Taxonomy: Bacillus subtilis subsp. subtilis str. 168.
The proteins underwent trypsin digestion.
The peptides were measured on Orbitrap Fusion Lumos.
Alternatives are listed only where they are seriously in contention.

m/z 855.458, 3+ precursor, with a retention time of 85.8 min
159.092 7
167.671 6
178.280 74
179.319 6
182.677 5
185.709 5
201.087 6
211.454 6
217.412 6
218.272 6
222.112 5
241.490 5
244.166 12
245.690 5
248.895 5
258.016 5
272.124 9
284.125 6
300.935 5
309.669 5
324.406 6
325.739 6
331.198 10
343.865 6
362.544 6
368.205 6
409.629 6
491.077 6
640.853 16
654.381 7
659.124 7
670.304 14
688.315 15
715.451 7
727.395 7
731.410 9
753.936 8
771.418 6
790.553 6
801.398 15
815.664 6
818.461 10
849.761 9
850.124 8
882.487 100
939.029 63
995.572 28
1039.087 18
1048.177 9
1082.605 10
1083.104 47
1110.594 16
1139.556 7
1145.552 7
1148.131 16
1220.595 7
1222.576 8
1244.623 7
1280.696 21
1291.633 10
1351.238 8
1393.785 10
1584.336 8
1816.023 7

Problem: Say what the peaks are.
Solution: internal-AE 201.087, y2 244.166, b3 272.124, internal-EGP 284.125, y3 331.198, y12^2 640.853, b7-18 670.304, b7 688.315, y7 731.410, y14^2 753.936, b8 801.398, y15^2 818.461, y17^2 882.487, y18^2 939.029, y19^2 995.572, y20^2 1039.087, y21^2 1082.605, y10 1110.594, y12 1280.696, y13 1393.785

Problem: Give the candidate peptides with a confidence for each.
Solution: AAEESSLLGAELLGIHLEGPFVSPK, probability 99%

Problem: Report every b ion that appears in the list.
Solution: b3, b7 and b8.

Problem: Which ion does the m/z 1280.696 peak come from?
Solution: The signal at m/z 1280.696 corresponds to y12, namely the last 12 residues (GIHLEGPFVSPK), charge 1+.

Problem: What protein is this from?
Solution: N-acetylglucosamine-6-phosphate deacetylase (nagA, O34450), residues 119 to 143.

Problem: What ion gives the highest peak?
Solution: The annotation at m/z 882.487 is y17^2, which stands for the last 17 residues (GAELLGIHLEGPFVSPK), charge 2+.